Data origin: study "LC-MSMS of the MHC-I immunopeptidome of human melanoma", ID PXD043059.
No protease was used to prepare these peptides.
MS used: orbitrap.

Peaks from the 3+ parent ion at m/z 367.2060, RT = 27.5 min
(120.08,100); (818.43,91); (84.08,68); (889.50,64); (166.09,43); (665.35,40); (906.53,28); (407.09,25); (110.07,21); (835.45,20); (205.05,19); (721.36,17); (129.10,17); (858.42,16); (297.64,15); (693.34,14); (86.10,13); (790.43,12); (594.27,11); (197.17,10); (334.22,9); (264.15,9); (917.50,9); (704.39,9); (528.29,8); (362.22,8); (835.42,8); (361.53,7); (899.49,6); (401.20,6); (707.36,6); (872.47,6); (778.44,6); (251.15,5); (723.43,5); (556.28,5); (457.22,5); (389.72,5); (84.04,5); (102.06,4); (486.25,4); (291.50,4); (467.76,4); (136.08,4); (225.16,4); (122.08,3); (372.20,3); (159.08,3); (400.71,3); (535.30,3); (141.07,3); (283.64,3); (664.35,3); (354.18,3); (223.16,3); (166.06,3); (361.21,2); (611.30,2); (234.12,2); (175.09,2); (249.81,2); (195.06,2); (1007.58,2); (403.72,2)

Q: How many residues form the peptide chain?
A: Number of residues: 9.

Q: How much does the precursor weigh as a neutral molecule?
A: The expression (m/z − 1.00728) × 3 evaluates to 1098.596 Da.

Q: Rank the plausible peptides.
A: KIHGERNVF
How sure: very high, 99%

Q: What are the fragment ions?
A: 120.08 immonium F; 818.43 b7-NH3+; 84.08 immonium K-NH3; 166.09 y1+; 110.07 immonium H; 835.45 b7+; 721.36 y6+; 858.42 y7+; 86.10 immonium L/I; 917.50 b8-NH3+; 704.39 b6-NH3+; 362.22 b3-NH3+; 361.53 precursor-NH3+++; 251.15 IH internal; 457.22 GERN internal; 84.04 immonium E-H2O; 102.06 immonium E; 486.25 y8++; 467.76 b8++; 225.16 b2-NH3+; 535.30 y4+; 664.35 y5+; 223.16 IH-CO internal; 361.21 b6++

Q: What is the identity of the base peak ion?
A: The peak at m/z 120.08 belongs to immonium F, i.e. the immonium ion of phenylalanine.

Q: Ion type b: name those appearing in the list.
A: b6, b7 and b8.

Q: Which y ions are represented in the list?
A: y1, y4, y5, y6, y7 and y8.

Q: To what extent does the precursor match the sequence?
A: The theoretical m/z is 367.2051, which gives an error of +2.5 ppm.